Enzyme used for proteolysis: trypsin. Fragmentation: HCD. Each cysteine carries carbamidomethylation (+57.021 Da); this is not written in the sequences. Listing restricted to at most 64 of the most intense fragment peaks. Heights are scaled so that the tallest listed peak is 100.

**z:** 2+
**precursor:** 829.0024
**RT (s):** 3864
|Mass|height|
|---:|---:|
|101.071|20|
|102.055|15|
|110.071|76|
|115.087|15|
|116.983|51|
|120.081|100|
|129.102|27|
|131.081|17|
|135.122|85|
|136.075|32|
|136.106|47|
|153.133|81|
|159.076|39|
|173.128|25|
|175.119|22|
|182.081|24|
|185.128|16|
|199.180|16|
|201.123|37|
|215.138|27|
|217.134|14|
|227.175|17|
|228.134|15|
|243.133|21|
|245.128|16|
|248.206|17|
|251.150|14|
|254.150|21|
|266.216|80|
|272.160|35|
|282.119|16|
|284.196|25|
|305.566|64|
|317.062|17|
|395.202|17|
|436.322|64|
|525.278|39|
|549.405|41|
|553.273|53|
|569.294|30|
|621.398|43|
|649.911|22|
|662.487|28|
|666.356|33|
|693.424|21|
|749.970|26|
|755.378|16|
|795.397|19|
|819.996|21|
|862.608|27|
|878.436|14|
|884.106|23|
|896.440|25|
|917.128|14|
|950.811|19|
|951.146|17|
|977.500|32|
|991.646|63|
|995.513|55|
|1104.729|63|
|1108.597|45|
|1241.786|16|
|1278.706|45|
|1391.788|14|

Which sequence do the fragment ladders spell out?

A precursor at m/z 829.0024 with charge 2+ means a neutral mass of 1655.990 Da.

y ladder from the C-terminus, baseline water + proton = 19.018:
y1 153.133: +134.115 = K(+6.02)
y2 266.216: +113.083 = L/I
y4 436.322: +170.106 = possibly A + V, or G + L/I
y5 549.405: +113.083 = L/I
y6 662.487: +113.082 = L/I
y8 862.608: +200.121 = possibly L/I + S, or T + V
y9 991.646: +129.038 = E
y10 1104.729: +113.083 = L/I
y11 1241.786: +137.057 = H
From the last y ion to the intact peptide (MH+): 415.21 = a gap that this step does not resolve

b-ion series, N-terminus onward, starting at 1.007 (a proton):
b2 159.076: +158.069 = possibly A + S, or G + T
b3 272.160: +113.084 = L/I
b? 553.273: +281.113 = a gap that this step does not resolve
b? 666.356: +113.083 = L/I
b? 795.397: +129.041 = E
b? 896.440: +101.043 = T
b? 995.513: +99.073 = V
b? 1108.597: +113.084 = L/I
b? 1278.706: +170.109 = possibly A + V, or G + L/I
b? 1391.788: +113.082 = L/I
From the last b ion up to MH+ less water: 247.20 = a gap that this step does not resolve

Between the cleavages of b 272.160 and y 1241.786, by the precursor mass: 144.06 = possibly G + S
Between the cleavages of b 1278.706 and y 436.322, by the precursor mass: 57.02 = G

Putting the steps together: <158.069>L<144.06>HLETVLLGLLK[+6.0201]. This is not a full sequence. L is written for L/I.

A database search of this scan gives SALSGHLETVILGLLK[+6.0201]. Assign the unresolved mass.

- SA: calculated 158.069, observed 158.069
- SG: calculated 144.053, observed 144.06
The whole peptide comes to 1655.992 Da, against 1655.990 measured.

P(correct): 99%
Annotated peaks:
m/z 153.133: y1
m/z 266.216: y2
m/z 436.322: y4
m/z 549.405: y5
m/z 662.487: y6
m/z 862.608: y8
m/z 991.646: y9
m/z 1104.729: y10
m/z 1241.786: y11
m/z 621.398: y11++
m/z 649.911: y12++
m/z 693.424: y13++
m/z 749.970: y14++
m/z 159.076: b2
m/z 272.160: b3
m/z 553.273: b6
m/z 666.356: b7
m/z 795.397: b8
m/z 896.440: b9
m/z 995.513: b10
m/z 1108.597: b11
m/z 1278.706: b13
m/z 1391.788: b14
m/z 135.122: y1-H2O
m/z 136.106: y1-NH3
m/z 248.206: y2-H2O
m/z 254.150: b3-H2O
m/z 878.436: b9-H2O
m/z 977.500: b10-H2O
m/z 131.081: a2
m/z 525.278: a6
m/z 819.996: prec-H2O++
m/z 173.128: LS-CO internal
m/z 185.128: AL internal
m/z 199.180: IL-CO internal
m/z 201.123: LS internal
m/z 215.138: LE-CO internal
m/z 227.175: IL internal
m/z 243.133: LE internal
m/z 251.150: HL internal
m/z 282.119: SGH internal
m/z 284.196: ILG internal
m/z 395.202: LSGH internal
m/z 102.055: imm. E
m/z 110.071: imm. H